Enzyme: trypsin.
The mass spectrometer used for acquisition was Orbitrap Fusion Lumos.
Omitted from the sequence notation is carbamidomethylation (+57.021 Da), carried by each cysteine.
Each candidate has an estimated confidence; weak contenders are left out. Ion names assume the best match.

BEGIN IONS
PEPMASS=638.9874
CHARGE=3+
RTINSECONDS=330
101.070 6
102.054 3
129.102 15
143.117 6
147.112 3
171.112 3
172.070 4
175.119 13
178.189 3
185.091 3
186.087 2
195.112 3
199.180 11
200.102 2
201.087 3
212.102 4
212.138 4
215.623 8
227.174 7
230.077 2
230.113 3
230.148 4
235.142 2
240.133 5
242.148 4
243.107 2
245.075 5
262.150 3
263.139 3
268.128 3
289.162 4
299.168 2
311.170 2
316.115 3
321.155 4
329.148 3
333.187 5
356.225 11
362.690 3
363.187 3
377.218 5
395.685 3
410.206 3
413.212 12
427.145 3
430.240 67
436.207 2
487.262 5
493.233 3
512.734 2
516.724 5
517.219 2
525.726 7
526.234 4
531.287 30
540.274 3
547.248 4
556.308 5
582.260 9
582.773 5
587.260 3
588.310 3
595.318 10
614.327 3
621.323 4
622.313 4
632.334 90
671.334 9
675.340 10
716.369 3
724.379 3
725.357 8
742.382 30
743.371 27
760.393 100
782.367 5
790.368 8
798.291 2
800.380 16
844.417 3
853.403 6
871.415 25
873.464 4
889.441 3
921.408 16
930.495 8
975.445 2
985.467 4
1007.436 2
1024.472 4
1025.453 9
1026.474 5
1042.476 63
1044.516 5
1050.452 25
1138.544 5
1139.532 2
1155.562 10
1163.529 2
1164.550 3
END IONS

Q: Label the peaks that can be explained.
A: y1 at 175.119 | y2 at 262.150 | y3 at 333.187 | y4 at 430.240 | y4++ at 215.623 | y5 at 531.287 | y6 at 632.334 | y7 at 760.393 | y8 at 873.464 | y9 at 930.495 | b3 at 356.225 | b5 at 556.308 | b6 at 671.334 | b7 at 800.380 | b8 at 871.415 | b8++ at 436.207 | b9 at 985.467 | b9++ at 493.233 | b10 at 1042.476 | b11 at 1155.562 | b14++ at 743.371 | y4-NH3 at 413.212 | y6-H2O at 614.327 | y7-H2O at 742.382 | b7-H2O at 782.367 | b8-H2O at 853.403 | b10-H2O at 1024.472 | b10-NH3 at 1025.453 | b10-H2O++ at 512.734 | b11-NH3 at 1138.544 | int. GL-CO at 143.117 | int. GL at 171.112 | int. NG at 172.070 | int. AN at 186.087 | int. QA at 200.102 | int. AE at 201.087 | int. QT-H2O at 212.102 | int. QT at 230.113 | int. LQ at 242.148 | int. ANG at 243.107 | int. ED at 245.075 | int. AED at 316.115 | immonium Q at 101.070 | immonium E at 102.054

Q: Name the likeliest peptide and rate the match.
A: KVQAEDEANGLQTTPASR
Conf.: very strong
Not ruled out: none in contention
Probable second peptide in the scan: ILEMDKEENR/2 at m/z 638.81, with b2 at 227.174 | y2 at 289.162 | y4 at 547.248 | y5 at 675.340 | y6 at 790.368 | y7 at 921.408 | y8 at 1050.452 | y9 at 1163.529